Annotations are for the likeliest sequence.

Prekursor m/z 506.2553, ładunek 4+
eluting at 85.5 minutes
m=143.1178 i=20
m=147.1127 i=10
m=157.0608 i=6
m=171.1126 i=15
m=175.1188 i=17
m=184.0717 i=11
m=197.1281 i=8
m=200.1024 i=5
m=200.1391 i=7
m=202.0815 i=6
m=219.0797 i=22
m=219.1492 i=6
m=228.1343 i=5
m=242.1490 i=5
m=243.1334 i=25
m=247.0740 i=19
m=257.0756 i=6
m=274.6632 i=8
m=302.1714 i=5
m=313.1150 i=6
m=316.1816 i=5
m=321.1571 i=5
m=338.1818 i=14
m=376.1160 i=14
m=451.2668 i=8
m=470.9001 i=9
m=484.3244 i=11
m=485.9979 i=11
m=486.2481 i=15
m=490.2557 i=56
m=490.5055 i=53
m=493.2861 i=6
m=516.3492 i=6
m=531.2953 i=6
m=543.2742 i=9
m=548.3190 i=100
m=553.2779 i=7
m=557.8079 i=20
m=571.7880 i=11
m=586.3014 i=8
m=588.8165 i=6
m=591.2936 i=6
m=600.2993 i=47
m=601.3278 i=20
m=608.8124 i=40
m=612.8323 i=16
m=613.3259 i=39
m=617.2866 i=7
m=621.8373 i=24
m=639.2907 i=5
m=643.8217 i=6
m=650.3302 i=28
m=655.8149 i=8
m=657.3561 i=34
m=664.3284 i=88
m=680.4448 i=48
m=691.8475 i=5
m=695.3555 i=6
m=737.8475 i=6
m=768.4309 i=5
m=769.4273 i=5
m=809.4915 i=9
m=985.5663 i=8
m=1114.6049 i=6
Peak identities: y1 = 175.12, y4(2+) = 274.66, y2-NH3 = 321.16, y2 = 338.18, y3 = 451.27, parent-CH4SO(4+) = 490.26, parent-CH4SO(4+) iso1 = 490.51, y4-NH3 = 531.30, b10(2+) = 543.27, y4 = 548.32, b11(2+) = 571.79, b12-H2O(2+) = 591.29, b12(2+) = 600.30, b13-NH3(2+) = 655.81, b13(2+) = 664.33, y5 = 695.36, b14(2+) = 737.85
Best hit: SGRPTRPGFEGGQM[Oxidation]PLYR [fairly confident, 90%]
Mods: oxidation on M14
Molecular formula: C87H136N28O26S
Bonds covered: 8 of 17
Observed mass: 2020.992 Da
Order taken from the database: S1-E10

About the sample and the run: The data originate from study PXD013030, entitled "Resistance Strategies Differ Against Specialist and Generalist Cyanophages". Sample conditions: organism: Synechococcus; treatment: uninfected. Cleavage enzyme: trypsin. These are HCD spectra acquired on Q Exactive.